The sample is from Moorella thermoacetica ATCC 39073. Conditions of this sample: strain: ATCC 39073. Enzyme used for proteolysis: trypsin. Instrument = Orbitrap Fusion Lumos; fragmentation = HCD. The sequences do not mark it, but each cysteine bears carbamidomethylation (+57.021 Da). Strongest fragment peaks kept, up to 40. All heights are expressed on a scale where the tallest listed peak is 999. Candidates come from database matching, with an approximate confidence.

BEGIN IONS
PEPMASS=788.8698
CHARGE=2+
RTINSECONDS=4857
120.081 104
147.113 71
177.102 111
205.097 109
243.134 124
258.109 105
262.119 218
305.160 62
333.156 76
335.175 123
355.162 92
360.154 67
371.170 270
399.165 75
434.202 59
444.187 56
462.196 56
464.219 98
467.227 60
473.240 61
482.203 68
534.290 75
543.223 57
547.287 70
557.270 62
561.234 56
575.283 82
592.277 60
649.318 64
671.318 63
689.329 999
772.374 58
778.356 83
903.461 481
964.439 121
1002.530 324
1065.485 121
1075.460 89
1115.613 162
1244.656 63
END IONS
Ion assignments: {"120.081": "imm(F)", "147.113": "y1", "534.290": "y6", "649.318": "y7", "778.356": "y8", "964.439": "y9", "1065.485": "y10"}
Best candidate: LPN[Ammonia-loss]GFTWEDGSGSVK (outside chance, 35%); else none of these (favoured, 65%)
Precursor neutral mass: 1575.725 Da